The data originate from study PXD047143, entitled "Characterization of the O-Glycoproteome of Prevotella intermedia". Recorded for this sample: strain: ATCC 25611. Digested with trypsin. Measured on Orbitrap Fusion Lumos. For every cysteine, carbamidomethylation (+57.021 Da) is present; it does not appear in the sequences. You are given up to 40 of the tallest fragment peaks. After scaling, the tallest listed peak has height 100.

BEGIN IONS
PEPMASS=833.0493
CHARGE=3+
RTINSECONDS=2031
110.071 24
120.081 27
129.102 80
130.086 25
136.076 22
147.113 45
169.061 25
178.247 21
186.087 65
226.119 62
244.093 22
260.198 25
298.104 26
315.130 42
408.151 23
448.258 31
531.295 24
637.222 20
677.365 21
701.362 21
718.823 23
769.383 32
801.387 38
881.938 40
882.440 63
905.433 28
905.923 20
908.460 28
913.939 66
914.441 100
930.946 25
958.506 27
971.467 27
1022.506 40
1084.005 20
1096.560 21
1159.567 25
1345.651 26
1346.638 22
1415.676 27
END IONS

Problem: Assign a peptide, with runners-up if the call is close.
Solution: ANEQNNPQWANAHNAELM[+15.9949]GMLK, probability 0.99

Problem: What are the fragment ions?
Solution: y16²⁺ 13C (914.441), y1-H2O (129.102), y16²⁺ (913.939), b2 (186.087), y16-CH4SO²⁺ 13C (882.440), internal PQ (226.119), y1 (147.113), b3 (315.130), y9 (1022.506), y16-CH4SO²⁺ (881.938), y14²⁺ (801.387), y14-CH4SO²⁺ (769.383), y4 (448.258), y16-NH3²⁺ (905.433), y8 (908.460), y9-CH4SO (958.506), y13 (1415.676), b3-NH3 (298.104), y2 (260.198), y1-NH3 (130.086), y10 (1159.567), b2-NH3 (169.061), y5-CH4SO (531.295), immonium H (110.071), internal NE (244.093)